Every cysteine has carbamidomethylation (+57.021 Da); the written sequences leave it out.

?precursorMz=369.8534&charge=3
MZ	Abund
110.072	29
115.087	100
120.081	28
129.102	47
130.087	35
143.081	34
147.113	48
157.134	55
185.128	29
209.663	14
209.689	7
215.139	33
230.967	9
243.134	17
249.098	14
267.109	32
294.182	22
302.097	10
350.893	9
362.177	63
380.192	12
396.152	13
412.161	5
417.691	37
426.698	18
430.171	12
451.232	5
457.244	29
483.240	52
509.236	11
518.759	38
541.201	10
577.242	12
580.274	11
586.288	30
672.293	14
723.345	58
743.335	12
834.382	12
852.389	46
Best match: AALEHEYFK
ID confidence: 99%
Formula: C52H74N12O15 | Matched intensity: 91% | Bond coverage: 8 of 8 | Stretches of unproven order: none
Labelled peaks:
- immonium H, 110.07
- a2, 115.09
- immonium F, 120.08
- y1-H2O, 129.10
- y1-NH3, 130.09
- b2, 143.08
- y1, 147.11
- internal AL-CO, 157.13
- internal AL, 185.13
- internal LE-CO, 215.14
- internal LE, 243.13
- internal EH-H2O, 249.10
- internal EH, 267.11
- y2, 294.18
- y5++, 362.18
- internal LEH, 380.19
- internal EHE, 396.15
- internal HEY-H2O, 412.16
- y6-H2O++, 417.69
- y6++, 426.70
- internal HEY, 430.17
- internal ALEH, 451.23
- y3, 457.24
- y7++, 483.24
- internal LEHE, 509.24
- y8++, 518.76
- internal HEYF, 577.24
- y4, 586.29
- y5, 723.35
- y6-H2O, 834.38
- y6, 852.39

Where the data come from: Sample source (organism): Arabidopsis thaliana. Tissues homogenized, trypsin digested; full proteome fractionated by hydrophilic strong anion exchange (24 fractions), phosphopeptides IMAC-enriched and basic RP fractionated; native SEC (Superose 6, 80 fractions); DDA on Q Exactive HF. Protease: trypsin. The instrument in this experiment was Q Exactive HF; ions were fragmented by HCD.